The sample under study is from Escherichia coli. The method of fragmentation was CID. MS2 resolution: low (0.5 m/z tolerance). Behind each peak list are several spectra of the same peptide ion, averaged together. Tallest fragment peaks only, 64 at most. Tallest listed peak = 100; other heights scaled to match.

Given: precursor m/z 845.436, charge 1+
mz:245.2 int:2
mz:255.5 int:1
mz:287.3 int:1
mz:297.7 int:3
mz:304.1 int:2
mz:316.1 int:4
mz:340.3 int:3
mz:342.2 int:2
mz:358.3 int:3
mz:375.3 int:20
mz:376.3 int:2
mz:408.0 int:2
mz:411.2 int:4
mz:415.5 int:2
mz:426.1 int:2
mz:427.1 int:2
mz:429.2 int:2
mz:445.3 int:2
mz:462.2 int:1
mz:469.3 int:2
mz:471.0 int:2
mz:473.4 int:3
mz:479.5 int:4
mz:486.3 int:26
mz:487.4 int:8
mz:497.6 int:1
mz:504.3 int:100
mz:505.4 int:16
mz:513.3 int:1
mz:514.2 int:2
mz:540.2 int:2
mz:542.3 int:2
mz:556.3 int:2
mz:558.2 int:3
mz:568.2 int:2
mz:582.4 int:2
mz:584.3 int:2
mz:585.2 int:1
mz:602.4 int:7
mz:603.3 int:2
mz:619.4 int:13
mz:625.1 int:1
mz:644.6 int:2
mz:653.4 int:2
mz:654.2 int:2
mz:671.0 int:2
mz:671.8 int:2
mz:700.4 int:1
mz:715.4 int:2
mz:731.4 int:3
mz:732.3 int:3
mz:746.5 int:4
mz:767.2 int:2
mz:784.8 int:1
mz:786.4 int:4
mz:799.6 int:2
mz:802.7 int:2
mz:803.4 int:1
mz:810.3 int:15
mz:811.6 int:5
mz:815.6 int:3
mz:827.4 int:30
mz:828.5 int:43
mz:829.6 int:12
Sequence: LLDEAER
Conf.: near certain
Elemental formula: C35H60N10O14 | Theoretical neutral mass: 844.4290 Da | Bonds covered: 3 of 6 | Order taken from the database: A5-R7
Assigned peaks: 375.3: y3 | 376.3: y3 isotope | 486.3: y4-H2O | 487.4: y4-H2O isotope | 504.3: y4 | 505.4: y4 isotope | 619.4: y5 | 653.4: b6-H2O | 827.4: parent-H2O | 828.5: parent-NH3